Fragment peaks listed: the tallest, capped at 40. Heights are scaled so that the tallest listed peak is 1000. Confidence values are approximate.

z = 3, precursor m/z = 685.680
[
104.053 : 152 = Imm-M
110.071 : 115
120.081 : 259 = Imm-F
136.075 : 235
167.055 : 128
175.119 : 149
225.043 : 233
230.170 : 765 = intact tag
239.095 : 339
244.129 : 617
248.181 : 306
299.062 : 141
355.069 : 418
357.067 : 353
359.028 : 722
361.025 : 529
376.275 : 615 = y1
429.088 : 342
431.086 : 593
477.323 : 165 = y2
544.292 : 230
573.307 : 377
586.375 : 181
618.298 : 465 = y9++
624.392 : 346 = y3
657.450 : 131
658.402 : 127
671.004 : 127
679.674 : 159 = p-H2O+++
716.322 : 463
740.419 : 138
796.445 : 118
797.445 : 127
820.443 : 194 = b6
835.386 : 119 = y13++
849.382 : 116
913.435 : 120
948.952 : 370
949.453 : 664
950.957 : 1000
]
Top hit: (tmt)-GVSFAESMAQGDFTK(tmt) and a sodium ion in place of a proton (+21.982 Da), position not fixed by the fragments - uncertain
Neutral mass: 2054.018 Da

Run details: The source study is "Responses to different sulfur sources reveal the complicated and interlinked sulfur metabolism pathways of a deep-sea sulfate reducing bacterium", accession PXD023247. The sample analysed here came from Oceanidesulfovibrio marinus. Experimental condition: run type: fraction series; strain: CS1; material: cells. The peptides result from digestion with trypsin. Fragmentation was carried out by HCD, with Q Exactive Plus as the instrument.